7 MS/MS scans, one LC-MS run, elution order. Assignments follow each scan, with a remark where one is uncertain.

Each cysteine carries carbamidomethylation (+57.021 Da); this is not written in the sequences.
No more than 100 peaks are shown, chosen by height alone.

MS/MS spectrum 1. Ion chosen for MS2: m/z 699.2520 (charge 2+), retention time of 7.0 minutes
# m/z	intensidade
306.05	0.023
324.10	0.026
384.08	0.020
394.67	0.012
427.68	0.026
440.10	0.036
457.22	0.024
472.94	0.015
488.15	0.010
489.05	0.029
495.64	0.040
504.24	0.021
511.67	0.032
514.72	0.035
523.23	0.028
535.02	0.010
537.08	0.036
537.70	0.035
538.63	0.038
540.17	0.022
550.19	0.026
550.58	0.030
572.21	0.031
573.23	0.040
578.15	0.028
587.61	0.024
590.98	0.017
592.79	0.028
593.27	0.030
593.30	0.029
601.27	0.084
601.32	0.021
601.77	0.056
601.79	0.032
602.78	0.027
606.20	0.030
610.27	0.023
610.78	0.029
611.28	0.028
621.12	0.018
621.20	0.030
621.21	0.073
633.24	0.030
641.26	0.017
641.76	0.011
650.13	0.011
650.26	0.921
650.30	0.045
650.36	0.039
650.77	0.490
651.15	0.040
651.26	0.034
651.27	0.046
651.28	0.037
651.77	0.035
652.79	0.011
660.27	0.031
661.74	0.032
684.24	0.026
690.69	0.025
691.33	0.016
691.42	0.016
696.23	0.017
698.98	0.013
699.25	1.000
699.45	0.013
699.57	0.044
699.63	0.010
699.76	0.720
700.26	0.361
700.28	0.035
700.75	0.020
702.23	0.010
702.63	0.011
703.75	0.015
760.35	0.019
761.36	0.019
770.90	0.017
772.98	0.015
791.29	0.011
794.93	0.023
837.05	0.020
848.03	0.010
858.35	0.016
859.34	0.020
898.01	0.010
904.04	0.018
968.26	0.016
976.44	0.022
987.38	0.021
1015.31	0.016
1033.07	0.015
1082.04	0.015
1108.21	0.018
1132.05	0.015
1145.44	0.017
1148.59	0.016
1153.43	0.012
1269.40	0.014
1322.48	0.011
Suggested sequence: GVS[Phospho]SES[Phospho]SGDREK, 0.75; GVS[Phospho]SESS[Phospho]GDREK, 0.25
Protein's organism: Homo sapiens
Fragment assignments (best match):
* 691.33 = y6
* 858.35 = y7
* 987.38 = y8
* 537.70 = y9 2+
* 621.21 = y10 2+
* 324.10 = b3
* 540.17 = b5
* 760.35 = y7-H3PO4
* 976.44 = y9-H3PO4
* 572.21 = y10-H3PO4 2+
* 1322.48 = y11-H2O
* 661.74 = y11-H2O 2+
* 696.23 = b7-H3PO4
* 1153.43 = b11-H3PO4
* 650.26 = precursor-H3PO4 2+
* 699.25 = precursor 2+
* 384.08 = int. S[Phospho]SE
* 650.77 = precursor-H3PO4 2+ isotope
* 651.27 = precursor-H3PO4 2+ 2nd isotope
* 651.77 = precursor-H3PO4 2+ 3rd isotope

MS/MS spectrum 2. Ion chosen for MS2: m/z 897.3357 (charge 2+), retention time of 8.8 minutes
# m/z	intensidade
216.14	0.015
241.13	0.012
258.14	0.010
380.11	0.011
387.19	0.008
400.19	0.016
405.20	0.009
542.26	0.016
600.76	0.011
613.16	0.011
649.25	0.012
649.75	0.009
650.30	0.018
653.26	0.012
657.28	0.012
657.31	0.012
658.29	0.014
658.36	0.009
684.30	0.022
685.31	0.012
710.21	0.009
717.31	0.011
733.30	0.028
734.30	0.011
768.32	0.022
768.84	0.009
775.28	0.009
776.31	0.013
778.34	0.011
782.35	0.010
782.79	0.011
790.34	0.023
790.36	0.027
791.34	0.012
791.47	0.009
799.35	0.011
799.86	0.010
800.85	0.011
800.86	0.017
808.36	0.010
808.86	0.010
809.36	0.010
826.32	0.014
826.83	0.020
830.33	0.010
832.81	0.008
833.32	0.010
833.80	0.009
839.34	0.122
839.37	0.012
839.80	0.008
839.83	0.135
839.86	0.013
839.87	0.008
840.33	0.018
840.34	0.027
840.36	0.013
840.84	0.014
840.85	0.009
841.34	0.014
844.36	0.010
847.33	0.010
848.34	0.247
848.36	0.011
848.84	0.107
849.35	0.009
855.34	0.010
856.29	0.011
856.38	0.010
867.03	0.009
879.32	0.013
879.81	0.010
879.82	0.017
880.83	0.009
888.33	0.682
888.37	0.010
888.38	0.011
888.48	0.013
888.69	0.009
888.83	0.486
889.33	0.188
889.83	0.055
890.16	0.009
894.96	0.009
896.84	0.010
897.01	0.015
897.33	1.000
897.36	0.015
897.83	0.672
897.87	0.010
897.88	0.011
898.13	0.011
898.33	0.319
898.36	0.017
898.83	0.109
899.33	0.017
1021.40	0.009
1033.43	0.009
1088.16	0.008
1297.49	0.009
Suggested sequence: ETS[Phospho]VSKEDT[Phospho]DHEEK, 0.45; ETS[Phospho]VS[Phospho]KEDTDHEEK, 0.45; anything else, 0.10
Protein's organism: Homo sapiens
Fragment assignments (best match):
* 405.20 = y3
* 542.26 = y4
* 657.28 = y5
* 1297.49 = y10
* 649.25 = y10 2+
* 832.81 = y13 2+
* 258.14 = y2-H2O
* 387.19 = y3-H2O
* 855.34 = y7-H3PO4
* 733.30 = y12-H3PO4 2+
* 775.28 = b13-H3PO4 2+
* 848.34 = precursor-H3PO4 2+
* 888.33 = precursor-H2O 2+
* 897.33 = precursor 2+
* 649.75 = y10 2+ isotope
* 833.32 = y13 2+ isotope
* 848.84 = precursor-H3PO4 2+ isotope
* 849.35 = precursor-H3PO4 2+ 2nd isotope
* 897.83 = precursor 2+ isotope

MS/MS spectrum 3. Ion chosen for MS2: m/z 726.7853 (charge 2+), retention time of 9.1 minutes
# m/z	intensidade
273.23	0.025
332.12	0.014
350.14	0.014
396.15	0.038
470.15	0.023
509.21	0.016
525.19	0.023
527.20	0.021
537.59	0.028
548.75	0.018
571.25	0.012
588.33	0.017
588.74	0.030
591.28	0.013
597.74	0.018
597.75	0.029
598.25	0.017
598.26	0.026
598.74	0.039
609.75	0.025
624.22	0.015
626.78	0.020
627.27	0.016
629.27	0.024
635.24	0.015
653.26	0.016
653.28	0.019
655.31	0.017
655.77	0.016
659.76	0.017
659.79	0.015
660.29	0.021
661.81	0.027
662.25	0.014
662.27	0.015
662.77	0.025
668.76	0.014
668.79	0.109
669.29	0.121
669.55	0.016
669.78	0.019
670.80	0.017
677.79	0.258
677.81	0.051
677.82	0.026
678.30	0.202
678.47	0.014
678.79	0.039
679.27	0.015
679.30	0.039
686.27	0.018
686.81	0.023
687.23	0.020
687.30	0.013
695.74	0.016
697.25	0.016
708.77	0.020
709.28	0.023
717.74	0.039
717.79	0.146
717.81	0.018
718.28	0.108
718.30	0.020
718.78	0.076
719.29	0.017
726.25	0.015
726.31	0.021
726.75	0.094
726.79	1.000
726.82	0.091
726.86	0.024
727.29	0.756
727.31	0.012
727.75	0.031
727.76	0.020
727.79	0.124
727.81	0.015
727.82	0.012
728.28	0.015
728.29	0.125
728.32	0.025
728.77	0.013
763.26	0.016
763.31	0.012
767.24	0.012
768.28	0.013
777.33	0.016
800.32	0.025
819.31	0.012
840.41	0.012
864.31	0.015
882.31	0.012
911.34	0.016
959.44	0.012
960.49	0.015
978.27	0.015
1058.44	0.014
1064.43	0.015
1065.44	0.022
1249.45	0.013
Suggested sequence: EEHEQNDS[Phospho]ISGK, 0.50; EEHEQNDSIS[Phospho]GK, 0.50
Protein's organism: Homo sapiens
Fragment assignments (best match):
* 571.25 = y5
* 686.27 = y6
* 800.32 = y7
* 597.75 = y10 2+
* 662.27 = y11 2+
* 396.15 = b3
* 525.19 = b4
* 882.31 = b7
* 1249.45 = b10
* 911.34 = y8-NH3
* 959.44 = y9-H3PO4
* 548.75 = y10-H3PO4 2+
* 588.74 = y10-H2O 2+
* 653.26 = y11-H2O 2+
* 635.24 = b5-H2O
* 864.31 = b7-H2O
* 1064.43 = b9-H3PO4
* 677.79 = precursor-H3PO4 2+
* 717.79 = precursor-H2O 2+
* 726.79 = precursor 2+
* 509.21 = int. HEQN
* 598.25 = y10 2+ isotope
* 678.30 = precursor-H3PO4 2+ isotope
* 727.29 = precursor 2+ isotope

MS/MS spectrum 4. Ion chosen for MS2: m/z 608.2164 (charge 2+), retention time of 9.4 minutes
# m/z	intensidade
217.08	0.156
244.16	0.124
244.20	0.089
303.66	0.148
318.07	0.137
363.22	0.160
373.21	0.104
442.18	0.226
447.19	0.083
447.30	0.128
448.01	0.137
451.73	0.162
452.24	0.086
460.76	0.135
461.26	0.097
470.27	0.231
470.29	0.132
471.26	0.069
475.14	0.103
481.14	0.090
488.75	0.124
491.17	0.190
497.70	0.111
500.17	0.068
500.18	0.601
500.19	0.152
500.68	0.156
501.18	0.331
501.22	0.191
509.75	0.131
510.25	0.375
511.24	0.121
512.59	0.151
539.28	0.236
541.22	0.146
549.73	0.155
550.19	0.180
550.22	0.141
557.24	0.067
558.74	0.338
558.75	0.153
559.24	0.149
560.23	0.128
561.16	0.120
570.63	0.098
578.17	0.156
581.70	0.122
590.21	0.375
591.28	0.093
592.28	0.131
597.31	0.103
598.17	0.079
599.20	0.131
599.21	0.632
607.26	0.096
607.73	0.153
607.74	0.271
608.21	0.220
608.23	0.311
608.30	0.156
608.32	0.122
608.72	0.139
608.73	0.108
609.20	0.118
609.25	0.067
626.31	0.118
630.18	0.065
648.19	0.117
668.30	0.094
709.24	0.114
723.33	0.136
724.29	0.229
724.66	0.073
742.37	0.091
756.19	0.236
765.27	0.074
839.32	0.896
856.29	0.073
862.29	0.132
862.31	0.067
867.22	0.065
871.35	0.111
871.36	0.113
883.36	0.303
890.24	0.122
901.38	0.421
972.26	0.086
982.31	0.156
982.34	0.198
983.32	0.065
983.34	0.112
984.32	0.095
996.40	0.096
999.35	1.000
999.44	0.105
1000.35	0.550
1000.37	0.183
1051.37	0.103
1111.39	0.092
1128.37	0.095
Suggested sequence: SECDSS[Phospho]PEPK, 0.90; SECDS[Phospho]SPEPK, 0.10
Bonds covered: 6 of 9 | Protein's organism: Homo sapiens
Fragment assignments (best match):
* 373.21 = y3
* 470.27 = y4
* 724.29 = y6
* 839.32 = y7
* 999.35 = y8
* 500.18 = y8 2+
* 972.26 = b8
* 452.24 = y4-H2O
* 539.28 = y5-H3PO4
* 626.31 = y6-H3PO4
* 901.38 = y8-H3PO4
* 982.31 = y8-NH3
* 491.17 = y8-H2O 2+
* 1111.39 = y9-NH3
* 561.16 = b5-H2O
* 648.19 = b6-H3PO4
* 599.21 = precursor-H2O 2+
* 500.68 = y8 2+ isotope
* 983.32 = y8-NH3 isotope
* 1000.35 = y8 isotope

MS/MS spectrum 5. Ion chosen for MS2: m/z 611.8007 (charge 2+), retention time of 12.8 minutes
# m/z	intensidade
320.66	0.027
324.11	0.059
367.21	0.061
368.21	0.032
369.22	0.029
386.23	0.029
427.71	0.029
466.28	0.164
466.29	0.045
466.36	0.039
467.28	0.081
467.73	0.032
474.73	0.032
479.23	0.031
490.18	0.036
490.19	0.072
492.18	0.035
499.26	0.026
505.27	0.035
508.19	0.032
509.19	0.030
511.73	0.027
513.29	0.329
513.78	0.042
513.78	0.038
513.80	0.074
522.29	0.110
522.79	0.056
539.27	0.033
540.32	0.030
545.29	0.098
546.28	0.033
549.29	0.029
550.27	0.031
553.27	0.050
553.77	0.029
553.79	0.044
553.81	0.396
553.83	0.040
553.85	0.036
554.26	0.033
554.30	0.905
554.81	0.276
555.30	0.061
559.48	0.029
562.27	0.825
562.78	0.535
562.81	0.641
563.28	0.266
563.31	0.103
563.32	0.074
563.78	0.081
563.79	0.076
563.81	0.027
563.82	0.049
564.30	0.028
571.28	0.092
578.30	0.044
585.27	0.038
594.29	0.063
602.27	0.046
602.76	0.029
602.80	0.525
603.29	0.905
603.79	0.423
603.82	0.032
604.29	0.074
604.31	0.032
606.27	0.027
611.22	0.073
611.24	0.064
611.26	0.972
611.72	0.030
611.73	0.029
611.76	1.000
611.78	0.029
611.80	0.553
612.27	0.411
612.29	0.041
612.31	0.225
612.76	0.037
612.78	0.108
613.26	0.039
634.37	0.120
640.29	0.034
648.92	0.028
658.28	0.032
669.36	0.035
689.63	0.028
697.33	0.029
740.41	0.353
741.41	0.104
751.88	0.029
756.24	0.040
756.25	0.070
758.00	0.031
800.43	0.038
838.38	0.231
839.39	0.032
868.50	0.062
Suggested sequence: QQKPTLS[Phospho]GQR, 0.98
Bonds covered: 2 of 9 | Protein's organism: Homo sapiens
Fragment assignments:
* 640.29 = y5
* 838.38 = y7
* 509.19 = y4-H2O
* 740.41 = y7-H3PO4
* 868.50 = y8-H3PO4
* 474.73 = y8-H2O 2+
* 367.21 = b3-H2O
* 562.81 = precursor-H3PO4 2+
* 602.80 = precursor-H2O 2+
* 603.29 = precursor-NH3 2+
* 611.80 = precursor 2+
* 563.32 = precursor-H3PO4 2+ isotope
* 603.79 = precursor-NH3 2+ isotope
* 604.29 = precursor-NH3 2+ 2nd isotope
* 612.31 = precursor 2+ isotope
* 741.41 = y7-H3PO4 isotope
* 839.39 = y7 isotope

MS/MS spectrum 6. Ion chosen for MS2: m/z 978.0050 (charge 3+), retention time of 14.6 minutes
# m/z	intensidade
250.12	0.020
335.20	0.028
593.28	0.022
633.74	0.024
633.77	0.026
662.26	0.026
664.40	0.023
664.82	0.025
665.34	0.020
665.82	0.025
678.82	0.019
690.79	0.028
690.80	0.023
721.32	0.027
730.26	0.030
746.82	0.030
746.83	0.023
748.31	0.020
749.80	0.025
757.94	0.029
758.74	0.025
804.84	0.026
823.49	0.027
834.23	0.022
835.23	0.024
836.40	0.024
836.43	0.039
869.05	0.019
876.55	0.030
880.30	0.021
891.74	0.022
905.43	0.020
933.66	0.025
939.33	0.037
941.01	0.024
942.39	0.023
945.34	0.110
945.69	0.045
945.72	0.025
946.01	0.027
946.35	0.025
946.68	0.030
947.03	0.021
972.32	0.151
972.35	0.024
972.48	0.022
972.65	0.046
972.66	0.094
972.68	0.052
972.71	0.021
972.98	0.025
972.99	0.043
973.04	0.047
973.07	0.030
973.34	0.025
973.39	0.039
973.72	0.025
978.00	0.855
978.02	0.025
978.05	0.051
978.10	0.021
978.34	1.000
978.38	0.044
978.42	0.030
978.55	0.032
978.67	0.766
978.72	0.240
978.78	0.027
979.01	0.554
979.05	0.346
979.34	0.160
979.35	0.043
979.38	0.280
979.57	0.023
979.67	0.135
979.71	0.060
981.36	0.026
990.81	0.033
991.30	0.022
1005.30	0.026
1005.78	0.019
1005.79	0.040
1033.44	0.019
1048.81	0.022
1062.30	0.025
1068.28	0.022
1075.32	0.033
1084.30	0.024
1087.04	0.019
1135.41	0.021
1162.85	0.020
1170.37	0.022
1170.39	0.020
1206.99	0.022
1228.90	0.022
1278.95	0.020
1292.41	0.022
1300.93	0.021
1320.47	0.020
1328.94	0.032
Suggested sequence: NYAES[Phospho]DHS[Phospho]EDEDNDNNSATAEESTK, 0.60; NY[Phospho]AES[Phospho]DHSEDEDNDNNSATAEESTK, 0.15; NY[Phospho]AESDHS[Phospho]EDEDNDNNSATAEESTK, 0.15
Protein's organism: Homo sapiens
Fragment assignments (best match):
* 335.20 = y3
* 593.28 = y5
* 836.40 = y8
* 633.77 = y12 2+
* 690.80 = y13 2+
* 748.31 = y14 2+
* 1292.41 = y22 2+
* 1005.30 = b16 2+
* 1048.81 = b17 2+
* 1084.30 = b18 2+
* 1170.37 = b20 2+
* 905.43 = y9-H2O
* 1135.41 = y20-H2O 2+
* 1278.95 = y23-H3PO4 2+
* 662.26 = b6-H3PO4
* 1075.32 = b18-H2O 2+
* 250.12 = a2
* 945.34 = precursor-H3PO4 3+
* 972.32 = precursor-NH3 3+
* 978.00 = precursor 3+
* 1005.79 = b16 2+ isotope

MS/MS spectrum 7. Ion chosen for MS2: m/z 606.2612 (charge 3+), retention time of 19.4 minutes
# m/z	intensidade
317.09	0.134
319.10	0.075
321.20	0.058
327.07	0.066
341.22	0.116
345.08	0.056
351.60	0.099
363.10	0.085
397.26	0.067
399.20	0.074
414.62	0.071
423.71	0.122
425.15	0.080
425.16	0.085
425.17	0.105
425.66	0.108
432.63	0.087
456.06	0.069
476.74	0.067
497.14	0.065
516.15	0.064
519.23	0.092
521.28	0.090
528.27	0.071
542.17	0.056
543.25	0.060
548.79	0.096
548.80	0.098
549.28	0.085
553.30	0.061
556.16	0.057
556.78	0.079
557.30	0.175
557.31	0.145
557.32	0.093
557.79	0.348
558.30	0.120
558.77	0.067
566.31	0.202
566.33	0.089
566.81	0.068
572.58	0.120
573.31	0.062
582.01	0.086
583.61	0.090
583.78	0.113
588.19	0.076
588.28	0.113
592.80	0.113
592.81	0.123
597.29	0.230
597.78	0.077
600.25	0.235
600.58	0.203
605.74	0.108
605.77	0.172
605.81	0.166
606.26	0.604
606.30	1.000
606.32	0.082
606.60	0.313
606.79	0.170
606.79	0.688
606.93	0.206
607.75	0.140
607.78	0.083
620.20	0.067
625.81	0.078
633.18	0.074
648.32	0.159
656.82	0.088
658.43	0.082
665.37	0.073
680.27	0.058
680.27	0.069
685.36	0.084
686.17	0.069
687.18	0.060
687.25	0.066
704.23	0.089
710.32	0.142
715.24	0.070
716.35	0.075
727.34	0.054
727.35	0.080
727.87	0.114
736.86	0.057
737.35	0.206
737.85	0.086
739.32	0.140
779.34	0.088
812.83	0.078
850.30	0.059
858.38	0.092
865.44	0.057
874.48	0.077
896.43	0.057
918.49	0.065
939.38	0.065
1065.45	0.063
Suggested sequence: TY[Phospho]CQSGSLLNHNTNK, 0.98
Bonds covered: 6 of 14 | Protein's organism: Homo sapiens
Fragment assignments:
* 727.35 = y6
* 549.28 = y10 2+
* 592.80 = y11 2+
* 656.82 = y12 2+
* 736.86 = y13 2+
* 858.38 = y14 2+
* 572.58 = y14 3+
* 345.08 = b2
* 633.18 = b4
* 710.32 = y6-NH3
* 648.32 = y12-NH3 2+
* 327.07 = b2-H2O
* 317.09 = a2
* 600.25 = precursor-H2O 3+
* 606.26 = precursor 3+
* 600.58 = precursor-H2O 3+ isotope
* 606.60 = precursor 3+ isotope
* 606.93 = precursor 3+ 2nd isotope

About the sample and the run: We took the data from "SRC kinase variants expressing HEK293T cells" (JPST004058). Organism(s): Homo sapiens. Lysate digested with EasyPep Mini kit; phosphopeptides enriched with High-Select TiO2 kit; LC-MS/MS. Recorded for this sample: strain: HEK293T; material: cell lysate; extract: TiO2 phosphopeptide enrichment. Proteins were proteolysed with trypsin.